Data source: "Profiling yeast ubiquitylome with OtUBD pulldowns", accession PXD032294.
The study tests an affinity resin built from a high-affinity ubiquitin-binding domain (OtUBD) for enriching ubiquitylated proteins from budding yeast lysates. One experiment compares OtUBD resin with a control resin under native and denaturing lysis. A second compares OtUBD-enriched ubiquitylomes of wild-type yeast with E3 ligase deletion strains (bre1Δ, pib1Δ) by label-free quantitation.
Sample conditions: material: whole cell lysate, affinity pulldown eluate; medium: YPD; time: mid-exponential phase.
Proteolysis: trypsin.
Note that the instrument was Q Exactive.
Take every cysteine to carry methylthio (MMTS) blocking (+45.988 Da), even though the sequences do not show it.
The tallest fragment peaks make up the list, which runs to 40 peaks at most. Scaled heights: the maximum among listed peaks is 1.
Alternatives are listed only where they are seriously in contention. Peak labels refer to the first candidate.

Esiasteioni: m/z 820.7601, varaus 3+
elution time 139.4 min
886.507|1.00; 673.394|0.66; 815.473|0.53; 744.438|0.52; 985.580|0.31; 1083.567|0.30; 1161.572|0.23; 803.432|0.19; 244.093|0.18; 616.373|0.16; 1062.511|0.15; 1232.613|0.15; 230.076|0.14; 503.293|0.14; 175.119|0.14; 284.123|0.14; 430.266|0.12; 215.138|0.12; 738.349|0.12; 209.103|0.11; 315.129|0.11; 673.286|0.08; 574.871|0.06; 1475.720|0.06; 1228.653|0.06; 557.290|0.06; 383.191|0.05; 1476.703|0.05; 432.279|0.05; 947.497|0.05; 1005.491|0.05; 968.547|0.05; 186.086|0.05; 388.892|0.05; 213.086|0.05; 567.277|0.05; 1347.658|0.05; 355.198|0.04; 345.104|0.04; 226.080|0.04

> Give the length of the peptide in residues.
24 residues in total.

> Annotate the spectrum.
886.507  y9
673.394  y6
815.473  y8
744.438  y7
985.580  y10
1161.572  b11
803.432  b7
244.093  internal-NE
616.373  y5
1062.511  b10
1232.613  b12
503.293  y4
175.119  y1
215.138  internal-TI
738.349  b14^2
315.129  internal-ANE
1475.720  b14
1228.653  y12
557.290  b5
1005.491  b9
968.547  y10-17
186.086  internal-AN
226.080  internal-NE-18

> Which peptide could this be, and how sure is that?
KIADEFVSDGVANEVAAAGINTIR - 99%

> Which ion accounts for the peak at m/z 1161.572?
That peak, m/z 1161.572, is b11: the first 11 residues (KIADEFVSDGV), charge 1+.